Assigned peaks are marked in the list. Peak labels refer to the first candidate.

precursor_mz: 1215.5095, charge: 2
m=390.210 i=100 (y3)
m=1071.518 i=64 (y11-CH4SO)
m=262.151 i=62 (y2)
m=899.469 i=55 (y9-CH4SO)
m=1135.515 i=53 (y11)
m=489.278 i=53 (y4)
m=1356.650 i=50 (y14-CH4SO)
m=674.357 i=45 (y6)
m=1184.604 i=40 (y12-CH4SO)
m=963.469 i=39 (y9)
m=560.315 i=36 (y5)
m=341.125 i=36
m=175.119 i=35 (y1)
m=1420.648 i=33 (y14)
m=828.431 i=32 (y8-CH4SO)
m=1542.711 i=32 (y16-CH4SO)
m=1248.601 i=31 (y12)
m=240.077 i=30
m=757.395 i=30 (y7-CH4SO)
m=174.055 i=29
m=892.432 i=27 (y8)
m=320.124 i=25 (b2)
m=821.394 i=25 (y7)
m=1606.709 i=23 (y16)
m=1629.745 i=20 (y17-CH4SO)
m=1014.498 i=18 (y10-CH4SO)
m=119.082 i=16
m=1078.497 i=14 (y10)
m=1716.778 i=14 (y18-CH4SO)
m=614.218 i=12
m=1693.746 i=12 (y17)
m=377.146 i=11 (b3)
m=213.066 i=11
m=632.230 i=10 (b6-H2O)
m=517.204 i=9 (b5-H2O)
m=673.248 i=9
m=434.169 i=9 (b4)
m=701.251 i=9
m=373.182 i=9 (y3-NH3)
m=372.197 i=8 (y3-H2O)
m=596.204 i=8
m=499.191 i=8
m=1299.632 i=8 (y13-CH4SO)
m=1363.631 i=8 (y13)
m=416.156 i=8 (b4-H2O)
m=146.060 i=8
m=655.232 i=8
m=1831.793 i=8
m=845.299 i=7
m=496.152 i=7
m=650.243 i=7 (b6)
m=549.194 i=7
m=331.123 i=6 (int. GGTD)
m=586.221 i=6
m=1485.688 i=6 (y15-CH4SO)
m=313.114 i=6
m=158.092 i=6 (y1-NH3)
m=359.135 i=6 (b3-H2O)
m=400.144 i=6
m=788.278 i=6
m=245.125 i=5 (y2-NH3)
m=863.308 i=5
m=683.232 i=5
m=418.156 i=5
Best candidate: TW(+31.99)GGTDSSGEGDLGDAAM(+15.99)NAVQSR
Confidence in the match: fairly high, 90%
Intensity explained: 81%
Bond coverage: 20 of 23
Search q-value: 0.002
Order not fixed by the main ion series: T1-W2, T5-D6, G9-E10

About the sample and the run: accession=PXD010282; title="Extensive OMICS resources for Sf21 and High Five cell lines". The study covers Spodoptera frugiperda and Trichoplusia ni. Sample conditions: strain: Sf21; material: cells; extract: tryptic peptides, high pH reversed-phase prefractionated; method: MaxQuant Andromeda peak list, HCD FTMS. The peptides come from proteins digested with trypsin. Multiply charged fragments may be listed at their singly charged m/z, since the data were charge-deconvoluted.